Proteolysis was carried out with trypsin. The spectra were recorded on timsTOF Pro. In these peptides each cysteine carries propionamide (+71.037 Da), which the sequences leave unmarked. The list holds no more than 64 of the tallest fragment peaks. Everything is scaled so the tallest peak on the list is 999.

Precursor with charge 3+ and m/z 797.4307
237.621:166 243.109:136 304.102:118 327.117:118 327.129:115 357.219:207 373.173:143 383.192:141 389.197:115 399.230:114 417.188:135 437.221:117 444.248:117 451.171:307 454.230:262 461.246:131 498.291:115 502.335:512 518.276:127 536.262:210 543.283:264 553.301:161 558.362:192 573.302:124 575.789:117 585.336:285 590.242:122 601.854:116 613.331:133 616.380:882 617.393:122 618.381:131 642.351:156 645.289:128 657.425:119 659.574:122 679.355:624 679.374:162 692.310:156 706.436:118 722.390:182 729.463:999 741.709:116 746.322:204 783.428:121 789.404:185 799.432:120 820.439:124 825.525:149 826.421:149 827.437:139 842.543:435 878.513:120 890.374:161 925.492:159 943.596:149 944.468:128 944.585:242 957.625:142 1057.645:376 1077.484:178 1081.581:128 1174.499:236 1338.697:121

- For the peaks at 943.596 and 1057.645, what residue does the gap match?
  The match is asparagine (N): gap 114.049, residue mass 114.043.

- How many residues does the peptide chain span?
  Number of residues: 21.

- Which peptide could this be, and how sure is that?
  VDASVAVFCEIQNTLINTLIR (confident, 99%)

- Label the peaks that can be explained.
  502.335 (y4), 616.380 (y5 +N), 729.463 (y6 +I), 842.543 (y7 +L), 943.596 (y8 +T), 1057.645 (y9 +N), 373.173 (b4), 543.283 (b6 +VA), 642.351 (b7 +V), 789.404 (b8 +F), 825.525 (y7-NH3), 454.230 (b5-H2O)

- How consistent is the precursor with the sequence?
  The deviation from the calculated m/z of 797.4298 is +1.1 ppm.

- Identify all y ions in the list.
  y4, y5, y6, y7, y8 and y9.

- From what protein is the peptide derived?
  Short/branched chain specific acyl-CoA dehydrogenase, mitochondrial (ACADSB, P45954), residues 131 to 151.